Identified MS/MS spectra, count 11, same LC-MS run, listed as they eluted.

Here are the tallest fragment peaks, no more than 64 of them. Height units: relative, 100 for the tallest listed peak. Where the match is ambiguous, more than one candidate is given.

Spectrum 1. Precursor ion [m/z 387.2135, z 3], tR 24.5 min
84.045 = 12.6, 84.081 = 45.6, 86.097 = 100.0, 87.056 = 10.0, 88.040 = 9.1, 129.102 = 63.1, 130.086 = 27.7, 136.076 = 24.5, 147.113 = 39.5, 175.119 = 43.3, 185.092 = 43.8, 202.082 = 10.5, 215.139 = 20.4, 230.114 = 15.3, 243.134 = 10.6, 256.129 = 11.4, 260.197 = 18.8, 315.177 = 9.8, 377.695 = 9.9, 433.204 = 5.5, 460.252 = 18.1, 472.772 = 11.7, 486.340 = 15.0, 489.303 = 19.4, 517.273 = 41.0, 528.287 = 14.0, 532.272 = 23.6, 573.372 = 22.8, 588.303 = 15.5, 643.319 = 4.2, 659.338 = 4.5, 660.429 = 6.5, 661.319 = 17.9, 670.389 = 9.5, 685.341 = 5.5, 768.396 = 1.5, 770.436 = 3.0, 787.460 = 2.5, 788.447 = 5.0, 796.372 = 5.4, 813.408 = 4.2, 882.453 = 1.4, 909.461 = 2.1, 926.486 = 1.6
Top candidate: SQRPCVTQIK (99%)
Chemical formula: C48H86N16O15S
Calculated monoisotopic mass: 1158.6179 Da
Matched intensity: 45%
Order not shown by the fragments: S1-Q2, R3-V6, T7-Q8
Explained peaks: imm(L/I) = 86.097, y1-H2O = 129.102, imm(K-NH3) = 84.081, y1 = 147.113, y1-NH3 = 130.086, y4 = 489.303, y2 = 260.197, y9-NH3++ = 528.287, imm(Q-NH3) = 84.045, y8++ = 472.772

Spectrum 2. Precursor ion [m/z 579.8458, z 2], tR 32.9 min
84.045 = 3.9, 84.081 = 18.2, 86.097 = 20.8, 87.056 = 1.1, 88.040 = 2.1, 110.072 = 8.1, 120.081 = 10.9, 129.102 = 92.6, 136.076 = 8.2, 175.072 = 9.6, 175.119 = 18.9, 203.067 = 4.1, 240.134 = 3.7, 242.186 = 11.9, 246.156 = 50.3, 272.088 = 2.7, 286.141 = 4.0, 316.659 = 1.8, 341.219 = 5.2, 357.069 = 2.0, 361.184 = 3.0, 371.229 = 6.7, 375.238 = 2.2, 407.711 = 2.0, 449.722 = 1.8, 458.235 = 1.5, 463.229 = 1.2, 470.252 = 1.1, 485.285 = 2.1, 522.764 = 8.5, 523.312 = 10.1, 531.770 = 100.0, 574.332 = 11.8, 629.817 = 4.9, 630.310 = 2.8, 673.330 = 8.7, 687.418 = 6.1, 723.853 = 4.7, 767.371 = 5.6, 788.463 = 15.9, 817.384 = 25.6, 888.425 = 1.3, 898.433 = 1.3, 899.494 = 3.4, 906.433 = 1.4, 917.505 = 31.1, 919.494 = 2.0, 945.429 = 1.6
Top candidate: LKETLAQLSR (99%)
Chemical formula: C50H91N15O16
Calculated monoisotopic mass: 1157.6768 Da
Matched intensity: 28%
Order not shown by the fragments: L1-K2, A6-Q7, L8-S9
Explained peaks: y8 = 917.505, imm(L/I) = 86.097, y1 = 175.119, imm(K-NH3) = 84.081, y7 = 788.463, b2 = 242.186, y5 = 574.332, b3 = 371.229, y6 = 687.418, imm(E-H2O) = 84.045, y8-H2O = 899.494, y3 = 375.238, y4-H2O = 485.285

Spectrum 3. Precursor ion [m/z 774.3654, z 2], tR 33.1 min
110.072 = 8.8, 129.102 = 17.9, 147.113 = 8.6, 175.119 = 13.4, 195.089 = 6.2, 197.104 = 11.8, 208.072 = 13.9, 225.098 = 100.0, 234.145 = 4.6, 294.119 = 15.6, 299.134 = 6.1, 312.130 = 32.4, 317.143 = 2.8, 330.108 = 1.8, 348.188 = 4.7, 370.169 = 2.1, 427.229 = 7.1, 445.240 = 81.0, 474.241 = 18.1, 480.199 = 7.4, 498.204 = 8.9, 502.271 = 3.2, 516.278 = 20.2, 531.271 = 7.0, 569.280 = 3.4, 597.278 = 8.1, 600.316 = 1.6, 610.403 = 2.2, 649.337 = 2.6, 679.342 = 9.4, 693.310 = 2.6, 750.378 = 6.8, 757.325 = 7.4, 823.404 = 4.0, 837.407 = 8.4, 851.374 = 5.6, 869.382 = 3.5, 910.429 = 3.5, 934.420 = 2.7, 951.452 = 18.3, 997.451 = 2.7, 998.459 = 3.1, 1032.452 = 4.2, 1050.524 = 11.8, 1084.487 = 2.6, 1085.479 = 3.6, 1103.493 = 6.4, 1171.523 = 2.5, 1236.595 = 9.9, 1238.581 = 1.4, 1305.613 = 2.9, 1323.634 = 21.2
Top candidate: SHSWVNSAYAPGGSK (99%)
Chemical formula: C68H98N20O22
Calculated monoisotopic mass: 1546.7165 Da
Matched intensity: 80%
Order not shown by the fragments: S1-H2
Explained peaks: b2 = 225.098, y5 = 445.240, b3 = 312.130, y13 = 1323.634, y6 = 516.278, y10 = 951.452, y1-H2O = 129.102, b3-H2O = 294.119, y11 = 1050.524, a2 = 197.104, y12 = 1236.595, y7 = 679.342, imm(H) = 110.072, y1 = 147.113, y9 = 837.407, b5 = 597.278, b4-H2O = 480.199, y5-H2O = 427.229, y8 = 750.378, b10 = 1103.493, internal-PGGS = 299.134, b8-H2O = 851.374, y4 = 348.188, y2 = 234.145, b9 = 1032.452, b10-H2O = 1085.479, b8 = 869.382, a5 = 569.280, y13-H2O = 1305.613, y10-NH3 = 934.420, b6-H2O = 693.310

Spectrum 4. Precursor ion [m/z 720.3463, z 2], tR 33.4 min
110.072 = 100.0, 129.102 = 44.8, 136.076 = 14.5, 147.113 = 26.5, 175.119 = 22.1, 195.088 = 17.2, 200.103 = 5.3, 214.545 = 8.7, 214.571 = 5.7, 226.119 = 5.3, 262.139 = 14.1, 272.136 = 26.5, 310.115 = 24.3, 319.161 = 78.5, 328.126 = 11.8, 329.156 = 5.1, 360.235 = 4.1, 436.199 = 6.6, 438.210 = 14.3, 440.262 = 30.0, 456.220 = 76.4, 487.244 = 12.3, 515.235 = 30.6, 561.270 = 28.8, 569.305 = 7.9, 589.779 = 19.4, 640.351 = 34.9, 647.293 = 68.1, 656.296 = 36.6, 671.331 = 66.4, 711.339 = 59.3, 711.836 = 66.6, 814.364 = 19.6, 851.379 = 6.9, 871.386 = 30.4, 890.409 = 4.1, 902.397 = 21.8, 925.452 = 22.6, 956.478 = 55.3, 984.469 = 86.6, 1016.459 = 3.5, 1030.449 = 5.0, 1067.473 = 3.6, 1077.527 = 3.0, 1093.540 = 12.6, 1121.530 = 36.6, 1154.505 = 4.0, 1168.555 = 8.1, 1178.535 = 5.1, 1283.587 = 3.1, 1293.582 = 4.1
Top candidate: RDGWPAMGIHGDK (99%)
Chemical formula: C62H94N20O18S
Calculated monoisotopic mass: 1438.6776 Da
Matched intensity: 77%
Order not shown by the fragments: P5-M7
Explained peaks: imm(H) = 110.072, b9 = 984.469, y3 = 319.161, y4 = 456.220, b12++ = 647.293, precursor-NH3++ = 711.836, precursor-H2O++ = 711.339, a9 = 956.478, y1-H2O = 129.102, b10 = 1121.530, b4 = 515.235, b8 = 871.386, b10++ = 561.270, y1 = 147.113, b2 = 272.136, internal-HGD = 310.115, y9 = 925.452, b7 = 814.364, b11++ = 589.779, internal-HG = 195.088, y4-H2O = 438.210, y2 = 262.139, a10 = 1093.540, a4 = 487.244, y11 = 1168.555, y5 = 569.305, b8++ = 436.199, b3 = 329.156, b12 = 1293.582, y12 = 1283.587

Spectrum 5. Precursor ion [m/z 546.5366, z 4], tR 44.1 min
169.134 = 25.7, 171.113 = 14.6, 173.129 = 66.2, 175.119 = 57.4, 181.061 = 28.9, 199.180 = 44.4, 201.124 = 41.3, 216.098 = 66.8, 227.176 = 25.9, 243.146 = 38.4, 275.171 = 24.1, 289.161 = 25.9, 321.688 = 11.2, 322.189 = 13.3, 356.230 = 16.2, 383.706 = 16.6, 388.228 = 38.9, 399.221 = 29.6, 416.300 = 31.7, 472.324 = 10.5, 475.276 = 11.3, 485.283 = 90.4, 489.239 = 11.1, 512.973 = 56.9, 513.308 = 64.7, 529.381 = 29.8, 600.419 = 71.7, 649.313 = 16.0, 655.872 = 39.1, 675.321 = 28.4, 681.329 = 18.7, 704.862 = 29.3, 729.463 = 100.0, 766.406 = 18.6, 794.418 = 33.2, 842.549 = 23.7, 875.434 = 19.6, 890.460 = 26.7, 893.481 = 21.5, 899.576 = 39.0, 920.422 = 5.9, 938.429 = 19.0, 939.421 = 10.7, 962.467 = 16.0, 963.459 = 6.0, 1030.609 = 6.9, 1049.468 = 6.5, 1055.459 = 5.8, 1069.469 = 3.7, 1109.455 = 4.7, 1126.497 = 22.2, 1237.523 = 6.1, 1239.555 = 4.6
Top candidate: SQAVQEHASTNMGLEAIIRK (90%)
Chemical formula: C91H155N29O31S
Calculated monoisotopic mass: 2182.1165 Da
Matched intensity: 29%
Order not shown by the fragments: S1-Q2, A3-S9, T10-N11, I18-K20
Explained peaks: y6 = 729.463, y5 = 600.419, b2 = 216.098, y8 = 899.576, y3 = 416.300, y4 = 529.381, y16-H2O++ = 890.460, y7 = 842.549, b9 = 938.429, y6-H2O++ = 356.230, y9 = 1030.609, b9-H2O = 920.422

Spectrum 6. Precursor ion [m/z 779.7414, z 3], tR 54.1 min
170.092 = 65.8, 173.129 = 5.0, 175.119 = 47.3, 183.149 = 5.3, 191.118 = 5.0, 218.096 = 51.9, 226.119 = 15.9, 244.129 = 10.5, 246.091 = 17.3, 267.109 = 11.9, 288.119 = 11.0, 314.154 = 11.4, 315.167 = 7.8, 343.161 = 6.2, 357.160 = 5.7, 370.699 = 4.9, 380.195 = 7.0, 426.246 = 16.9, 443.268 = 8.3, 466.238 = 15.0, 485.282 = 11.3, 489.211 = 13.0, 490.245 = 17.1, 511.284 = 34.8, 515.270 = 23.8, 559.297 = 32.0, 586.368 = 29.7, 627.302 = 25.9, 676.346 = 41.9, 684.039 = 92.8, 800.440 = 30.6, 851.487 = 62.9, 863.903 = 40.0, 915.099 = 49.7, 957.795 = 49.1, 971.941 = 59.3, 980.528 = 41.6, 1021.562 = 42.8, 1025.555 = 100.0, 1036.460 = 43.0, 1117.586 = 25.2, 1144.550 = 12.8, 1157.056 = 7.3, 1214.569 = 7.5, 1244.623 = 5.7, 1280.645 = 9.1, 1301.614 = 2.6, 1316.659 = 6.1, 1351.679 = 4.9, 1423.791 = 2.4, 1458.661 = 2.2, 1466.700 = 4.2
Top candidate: SAEPGPQAPRPLDPLALHSMPR (90%)
Chemical formula: C102H165N31O30S
Calculated monoisotopic mass: 2336.2059 Da
Matched intensity: 34%
Order not shown by the fragments: S1-E3, P4-A8, P9-D13, P14-A16, S19-P21
Explained peaks: y19++ = 1025.555, y19+++ = 684.039, y1 = 175.119, y9 = 1021.562, y9++ = 511.284, y14++ = 800.440, y5 = 627.302, y4 = 490.245, y5++ = 314.154, b3 = 288.119, internal-PGPQ = 380.195, b13 = 1316.659, y6++ = 370.699

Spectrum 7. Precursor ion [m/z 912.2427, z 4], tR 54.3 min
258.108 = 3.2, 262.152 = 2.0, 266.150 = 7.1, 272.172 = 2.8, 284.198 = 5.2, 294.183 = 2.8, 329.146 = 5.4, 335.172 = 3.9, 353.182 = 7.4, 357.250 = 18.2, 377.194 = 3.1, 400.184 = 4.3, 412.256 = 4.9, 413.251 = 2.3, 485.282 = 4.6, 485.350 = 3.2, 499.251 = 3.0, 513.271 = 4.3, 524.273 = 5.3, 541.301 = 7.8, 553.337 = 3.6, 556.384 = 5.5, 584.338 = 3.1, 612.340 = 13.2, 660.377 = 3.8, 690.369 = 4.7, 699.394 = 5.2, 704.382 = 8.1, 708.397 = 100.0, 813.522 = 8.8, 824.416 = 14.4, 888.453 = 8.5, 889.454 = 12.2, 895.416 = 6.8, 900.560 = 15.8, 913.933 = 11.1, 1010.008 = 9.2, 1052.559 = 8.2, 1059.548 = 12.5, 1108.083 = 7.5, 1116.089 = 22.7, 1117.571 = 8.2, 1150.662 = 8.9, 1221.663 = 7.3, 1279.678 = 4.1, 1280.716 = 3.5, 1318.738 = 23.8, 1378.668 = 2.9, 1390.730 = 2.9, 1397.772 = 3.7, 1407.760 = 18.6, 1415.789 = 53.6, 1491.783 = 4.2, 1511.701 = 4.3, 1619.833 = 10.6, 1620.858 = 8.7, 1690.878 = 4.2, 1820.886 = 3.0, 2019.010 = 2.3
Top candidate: VLAQEAPDPREKENTPTILQPPASYSGTVAKPLK (90%)
Chemical formula: C162H265N43O52
Calculated monoisotopic mass: 3644.9414 Da
Matched intensity: 66%
Order not shown by the fragments: V1-A3, P7-D8, P9-P16, T17-Q20, P22-A23, S24-Y25, G27-V29, P32-K34
Explained peaks: y14++ = 708.397, y14 = 1415.789, y13 = 1318.738, b20++ = 1116.089, y3 = 357.250, y9 = 900.560, b8 = 824.416, b6 = 612.340, b10-H2O = 1059.548, y11 = 1150.662, y8 = 813.522, b16++ = 888.453, b5 = 541.301, internal-PPAS = 353.182, internal-PPA = 266.150, y5 = 556.384, internal-AQE = 329.146, b5-NH3 = 524.273, y14-H2O++ = 699.394, b3 = 284.198, b4 = 412.256, internal-AQEA = 400.184, y14-H2O = 1397.772, internal-PTILQ = 553.337, internal-QE = 258.108, y4 = 485.350

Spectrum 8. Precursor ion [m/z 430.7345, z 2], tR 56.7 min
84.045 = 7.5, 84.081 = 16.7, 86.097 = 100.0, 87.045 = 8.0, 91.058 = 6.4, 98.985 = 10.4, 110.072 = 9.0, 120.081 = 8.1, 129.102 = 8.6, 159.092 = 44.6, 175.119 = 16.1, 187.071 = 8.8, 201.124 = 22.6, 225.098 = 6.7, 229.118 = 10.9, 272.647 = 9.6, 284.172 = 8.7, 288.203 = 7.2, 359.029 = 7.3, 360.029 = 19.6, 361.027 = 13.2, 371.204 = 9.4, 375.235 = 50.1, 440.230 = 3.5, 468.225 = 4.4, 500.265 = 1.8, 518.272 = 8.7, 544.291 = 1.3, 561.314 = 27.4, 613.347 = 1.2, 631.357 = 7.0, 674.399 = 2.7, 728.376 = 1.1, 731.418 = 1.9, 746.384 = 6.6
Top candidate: EGLWSLR (99%)
Chemical formula: C39H61N11O11
Calculated monoisotopic mass: 859.4552 Da
Matched intensity: 64%
Order not shown by the fragments: none
Explained peaks: imm(L/I) = 86.097, y3 = 375.235, imm(W) = 159.092, y4 = 561.314, internal-SL = 201.124, y1 = 175.119, y4-NH3++ = 272.647, b2 = 187.071, imm(E-H2O) = 84.045, y2 = 288.203, b4-H2O = 468.225, y5 = 674.399, y6 = 731.418, y4-NH3 = 544.291

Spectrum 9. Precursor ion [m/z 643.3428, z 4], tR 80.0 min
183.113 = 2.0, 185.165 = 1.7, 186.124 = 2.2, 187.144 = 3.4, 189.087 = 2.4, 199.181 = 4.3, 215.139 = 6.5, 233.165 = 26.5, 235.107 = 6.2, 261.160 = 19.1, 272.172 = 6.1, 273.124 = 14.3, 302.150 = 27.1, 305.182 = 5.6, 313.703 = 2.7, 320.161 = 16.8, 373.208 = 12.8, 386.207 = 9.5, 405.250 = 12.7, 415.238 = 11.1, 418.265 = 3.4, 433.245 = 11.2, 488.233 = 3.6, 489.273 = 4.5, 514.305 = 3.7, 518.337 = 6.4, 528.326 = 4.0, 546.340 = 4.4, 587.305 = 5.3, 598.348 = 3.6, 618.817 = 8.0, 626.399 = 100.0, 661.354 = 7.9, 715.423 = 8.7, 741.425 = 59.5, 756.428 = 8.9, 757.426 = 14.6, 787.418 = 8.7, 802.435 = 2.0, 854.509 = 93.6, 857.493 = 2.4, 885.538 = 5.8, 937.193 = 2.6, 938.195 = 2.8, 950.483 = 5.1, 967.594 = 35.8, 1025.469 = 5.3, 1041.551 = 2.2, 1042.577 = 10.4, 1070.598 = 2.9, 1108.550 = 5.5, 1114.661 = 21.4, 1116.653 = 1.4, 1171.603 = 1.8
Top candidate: QNSKDIHTLAQLISAYSLVDPEK (90%)
Chemical formula: C113H184N30O38
Calculated monoisotopic mass: 2569.3388 Da
Matched intensity: 12%
Order not shown by the fragments: Q1-Q11, S14-A15, S17-L18, P21-K23
Explained peaks: a3 = 302.150, y3 = 373.208, y7 = 787.418, b11++ = 618.817, y10 = 1108.550, y5 = 587.305, y8 = 950.483, y4 = 488.233, b15-NH3++ = 802.435

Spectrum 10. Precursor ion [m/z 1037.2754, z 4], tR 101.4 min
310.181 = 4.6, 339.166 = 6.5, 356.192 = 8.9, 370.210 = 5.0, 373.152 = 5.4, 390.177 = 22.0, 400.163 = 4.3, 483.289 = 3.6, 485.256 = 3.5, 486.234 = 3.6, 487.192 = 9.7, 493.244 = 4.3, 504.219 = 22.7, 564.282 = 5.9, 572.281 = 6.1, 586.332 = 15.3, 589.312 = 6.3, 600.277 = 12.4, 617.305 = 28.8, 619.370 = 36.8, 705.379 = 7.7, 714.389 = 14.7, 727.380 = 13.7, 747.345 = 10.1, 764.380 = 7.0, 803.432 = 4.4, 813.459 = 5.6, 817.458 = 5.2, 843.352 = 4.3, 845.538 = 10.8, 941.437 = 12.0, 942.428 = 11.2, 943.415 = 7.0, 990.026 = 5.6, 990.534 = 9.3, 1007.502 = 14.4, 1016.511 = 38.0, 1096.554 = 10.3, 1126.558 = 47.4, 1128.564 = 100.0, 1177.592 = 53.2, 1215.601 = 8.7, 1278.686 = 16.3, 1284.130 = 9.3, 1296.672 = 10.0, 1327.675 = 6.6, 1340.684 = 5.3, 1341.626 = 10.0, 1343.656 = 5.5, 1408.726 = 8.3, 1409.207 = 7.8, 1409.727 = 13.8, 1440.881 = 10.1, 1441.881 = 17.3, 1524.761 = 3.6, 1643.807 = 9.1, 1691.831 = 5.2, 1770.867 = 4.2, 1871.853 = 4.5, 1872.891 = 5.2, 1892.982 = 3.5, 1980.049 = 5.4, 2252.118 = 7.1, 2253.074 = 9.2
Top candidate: NFQNIFPPSATLHLSNIPPSVTMDDLKNLFTEAGCSVK (90%)
Chemical formula: C185H289N47O57S2
Calculated monoisotopic mass: 4145.0602 Da
Matched intensity: 34%
Order not shown by the fragments: N1-Q3, P7-L12, H13-I17, P18-V21, M23-D24, K27-L29, F30-E32, G34-K38
Explained peaks: y21++ = 1126.558, b5 = 617.305, b4 = 504.219, b3 = 390.177, y13 = 1409.727, b5-NH3 = 600.277, y9 = 941.437, b6-NH3 = 747.345, y12 = 1296.672, b4-NH3 = 487.192, internal-QNI = 356.192, y26++ = 1408.726, y13++ = 705.379, y21 = 2252.118, b6 = 764.380, a5 = 589.312, y6 = 564.282, b3-NH3 = 373.152, y32++ = 1691.831, y17 = 1871.853, y5 = 493.244, y16 = 1770.867, y14 = 1524.761

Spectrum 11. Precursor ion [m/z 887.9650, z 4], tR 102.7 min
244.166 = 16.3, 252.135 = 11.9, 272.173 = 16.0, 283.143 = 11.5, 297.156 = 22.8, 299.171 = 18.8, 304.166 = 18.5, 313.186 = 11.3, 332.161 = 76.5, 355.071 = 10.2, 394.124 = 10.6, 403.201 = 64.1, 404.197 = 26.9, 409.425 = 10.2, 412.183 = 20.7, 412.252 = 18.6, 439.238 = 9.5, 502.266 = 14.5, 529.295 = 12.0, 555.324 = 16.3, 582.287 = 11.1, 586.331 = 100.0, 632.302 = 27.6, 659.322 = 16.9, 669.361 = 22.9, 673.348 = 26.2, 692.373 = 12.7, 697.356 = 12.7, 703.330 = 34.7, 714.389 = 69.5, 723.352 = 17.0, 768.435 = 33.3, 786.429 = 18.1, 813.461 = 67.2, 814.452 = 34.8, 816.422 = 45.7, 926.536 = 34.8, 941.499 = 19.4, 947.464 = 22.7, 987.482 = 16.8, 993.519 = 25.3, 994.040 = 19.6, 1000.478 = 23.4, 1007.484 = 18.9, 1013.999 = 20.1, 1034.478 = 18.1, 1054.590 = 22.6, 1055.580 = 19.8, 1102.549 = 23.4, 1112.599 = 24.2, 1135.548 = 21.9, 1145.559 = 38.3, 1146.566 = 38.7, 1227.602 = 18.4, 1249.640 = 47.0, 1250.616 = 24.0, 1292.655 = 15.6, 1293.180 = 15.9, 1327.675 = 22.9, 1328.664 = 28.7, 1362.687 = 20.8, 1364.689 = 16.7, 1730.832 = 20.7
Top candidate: LQGLPPDRGIIRPGSLDAEIDSLTSMLADLDGGR (90%)
Chemical formula: C151H254N44O52S
Calculated monoisotopic mass: 3547.8304 Da
Matched intensity: 19%
Order not shown by the fragments: L1-G3, P5-L23, D29-L30, D31-R34
Explained peaks: y8 = 816.422, y7 = 703.330, y6 = 632.302, y4 = 404.197, y26-H2O++ = 1327.675, y9 = 947.464, y11 = 1135.548, b3 = 299.171, b4 = 412.252, y10 = 1034.478, y13-H2O++ = 659.322, y19-H2O++ = 987.482, b25-NH3++ = 1293.180

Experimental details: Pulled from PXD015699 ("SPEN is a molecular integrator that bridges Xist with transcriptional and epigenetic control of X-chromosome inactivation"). In terms of species, the sample is from Mus musculus. The sample: material: nuclear extract; extract: GFP-trap immunoprecipitate. Proteins were cut into peptides with trypsin. Acquisition: HCD on Q Exactive HF-X.